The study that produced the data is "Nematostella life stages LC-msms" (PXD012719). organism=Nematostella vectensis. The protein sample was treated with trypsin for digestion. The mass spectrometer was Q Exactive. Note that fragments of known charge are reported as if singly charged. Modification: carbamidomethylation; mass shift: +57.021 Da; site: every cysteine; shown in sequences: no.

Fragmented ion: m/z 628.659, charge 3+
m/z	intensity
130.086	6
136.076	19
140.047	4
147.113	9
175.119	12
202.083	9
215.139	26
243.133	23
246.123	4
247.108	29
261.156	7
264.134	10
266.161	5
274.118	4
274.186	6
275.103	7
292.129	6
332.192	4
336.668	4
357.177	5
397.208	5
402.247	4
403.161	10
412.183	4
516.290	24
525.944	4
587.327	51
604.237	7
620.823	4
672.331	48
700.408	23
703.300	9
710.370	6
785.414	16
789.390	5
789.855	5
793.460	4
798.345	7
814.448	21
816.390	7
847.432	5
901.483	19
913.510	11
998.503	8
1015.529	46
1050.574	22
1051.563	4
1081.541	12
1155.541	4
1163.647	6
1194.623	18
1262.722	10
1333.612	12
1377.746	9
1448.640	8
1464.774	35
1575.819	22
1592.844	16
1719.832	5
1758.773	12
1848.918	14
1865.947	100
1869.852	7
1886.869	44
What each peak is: [(147.113, "y1"), (261.156, "y2"), (332.192, "y3"), (672.331, "y6"), (336.668, "y6(2+)"), (785.414, "y7"), (913.510, "y8"), (1050.574, "y9"), (1163.647, "y10"), (1262.722, "y11"), (1377.746, "y12"), (1464.774, "y13"), (1592.844, "y14"), (292.129, "b2"), (130.086, "y1-NH3"), (1575.819, "y14-NH3"), (274.118, "b2-H2O"), (275.103, "b2-NH3"), (403.161, "b3-NH3"), (604.237, "b5-H2O"), (703.300, "b6-H2O"), (816.390, "b7-H2O"), (1081.541, "b9-H2O"), (1194.623, "b10-H2O"), (1719.832, "b15-H2O"), (264.134, "a2"), (412.183, "PNEA internal"), (136.076, "imm(Y)")]
Peptide call: QYQSDVIHKIPNEANK
Est. probability: 0.99
Formula: C82H130N24O27; Calculated monoisotopic mass: 1882.9537 Da; Explained intensity: 38%; Bond coverage: 12 of 15; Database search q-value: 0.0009; Species: Nematostella vectensis; Measured neutral mass: 1882.955 Da; Termini: one end was not made by the enzyme; Stretches of unproven order: Q1-Y2, P11-E13